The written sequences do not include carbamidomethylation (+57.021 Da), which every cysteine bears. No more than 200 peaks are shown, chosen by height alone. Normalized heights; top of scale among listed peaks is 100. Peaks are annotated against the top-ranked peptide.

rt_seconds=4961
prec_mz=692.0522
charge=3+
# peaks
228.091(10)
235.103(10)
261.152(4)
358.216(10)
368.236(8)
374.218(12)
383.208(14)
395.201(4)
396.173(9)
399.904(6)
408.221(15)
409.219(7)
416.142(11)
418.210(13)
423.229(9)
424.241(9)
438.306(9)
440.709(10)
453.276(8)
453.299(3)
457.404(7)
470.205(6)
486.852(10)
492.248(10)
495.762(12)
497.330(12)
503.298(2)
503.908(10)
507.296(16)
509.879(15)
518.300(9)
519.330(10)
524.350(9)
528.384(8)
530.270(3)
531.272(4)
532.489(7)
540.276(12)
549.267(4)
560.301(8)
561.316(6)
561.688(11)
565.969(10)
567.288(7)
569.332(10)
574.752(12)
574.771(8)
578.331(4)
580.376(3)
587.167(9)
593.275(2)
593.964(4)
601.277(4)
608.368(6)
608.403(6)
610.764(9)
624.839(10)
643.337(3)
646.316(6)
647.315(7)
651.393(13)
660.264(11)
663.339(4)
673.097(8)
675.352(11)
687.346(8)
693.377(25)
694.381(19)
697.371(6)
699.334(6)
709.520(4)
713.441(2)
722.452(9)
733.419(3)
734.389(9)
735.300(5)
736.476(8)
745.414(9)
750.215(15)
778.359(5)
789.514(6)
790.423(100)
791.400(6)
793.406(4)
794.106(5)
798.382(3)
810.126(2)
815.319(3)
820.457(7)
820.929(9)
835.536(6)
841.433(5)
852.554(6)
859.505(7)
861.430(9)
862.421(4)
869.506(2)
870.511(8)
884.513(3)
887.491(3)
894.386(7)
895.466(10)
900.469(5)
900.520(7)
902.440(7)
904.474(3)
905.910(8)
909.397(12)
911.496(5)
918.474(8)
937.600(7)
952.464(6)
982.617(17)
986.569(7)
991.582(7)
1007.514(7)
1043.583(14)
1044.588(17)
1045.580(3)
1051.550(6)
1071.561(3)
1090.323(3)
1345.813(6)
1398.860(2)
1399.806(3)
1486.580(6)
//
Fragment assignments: 261.152 -> y3; 408.221 -> y4; 507.296 -> y5; 790.423 -> y7; 918.474 -> y8; 820.457 -> y15++; 549.267 -> b5; 887.491 -> b8; 986.569 -> b9; 1043.583 -> b10; 1071.561 -> y10-NH3; 1044.588 -> b10 isotope
Top hit: SSFINKPLVGLQPWVFGGK - 90%
Modifications: none | Elemental formula: C100H152N24O24 | Theoretical neutral mass: 2073.1411 Da | Precursor error: -3.1 ppm | Intensity explained: 19% | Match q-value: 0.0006 | Residues whose order the peaks leave open: S1-I4, K6-L8, P13-W14, G17-K19

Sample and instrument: Whole fluids stacked on NuPAGE gel and in-gel trypsin digested; HPLC fractions digested in solution. nanoLC on Aurora C18 column with 120 min (fluids) or 40 min (fractions) gradient, timsTOF Pro PASEF DDA. Enzyme used for proteolysis: trypsin. Mass spectrometer used: timsTOF Pro.